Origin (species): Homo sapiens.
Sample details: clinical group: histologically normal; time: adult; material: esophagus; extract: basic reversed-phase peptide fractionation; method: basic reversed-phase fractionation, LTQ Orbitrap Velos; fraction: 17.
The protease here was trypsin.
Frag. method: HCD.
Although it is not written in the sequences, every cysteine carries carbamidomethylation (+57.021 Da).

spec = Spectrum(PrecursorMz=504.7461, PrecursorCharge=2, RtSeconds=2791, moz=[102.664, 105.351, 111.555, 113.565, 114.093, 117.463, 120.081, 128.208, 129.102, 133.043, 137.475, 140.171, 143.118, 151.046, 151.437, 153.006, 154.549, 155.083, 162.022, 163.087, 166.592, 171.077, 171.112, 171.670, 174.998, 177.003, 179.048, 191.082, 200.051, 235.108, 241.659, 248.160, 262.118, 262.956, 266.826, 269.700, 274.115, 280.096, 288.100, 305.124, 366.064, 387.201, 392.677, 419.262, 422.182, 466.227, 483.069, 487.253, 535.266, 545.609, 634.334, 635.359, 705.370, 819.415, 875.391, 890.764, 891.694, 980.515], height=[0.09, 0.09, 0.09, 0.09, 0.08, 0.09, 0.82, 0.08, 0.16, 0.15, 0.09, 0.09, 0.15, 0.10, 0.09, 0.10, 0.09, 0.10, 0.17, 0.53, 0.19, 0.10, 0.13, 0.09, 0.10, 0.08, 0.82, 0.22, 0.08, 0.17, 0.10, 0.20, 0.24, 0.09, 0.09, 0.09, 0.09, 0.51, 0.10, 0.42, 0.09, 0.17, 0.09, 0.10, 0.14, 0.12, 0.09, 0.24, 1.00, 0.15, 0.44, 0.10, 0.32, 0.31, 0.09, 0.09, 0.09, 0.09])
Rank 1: (ac)-FNAVLCSR (prob. 90%)
Modified residues: acetylation on the N-terminus; Formula: C43H69N13O13S; Matched intensity: 29%; Protein: Annexin A11 (ANXA11, P50995); Location: 379-386; Species: Homo sapiens; Measured neutral mass: 1007.478 Da; Order not shown by the fragments: C6-R8
Marked peaks: 535.27: y4+, 120.08: immonium F, 634.33: y5+, 705.37: y6+, 819.42: y7+, 133.04: immonium C(cam), 422.18: y3+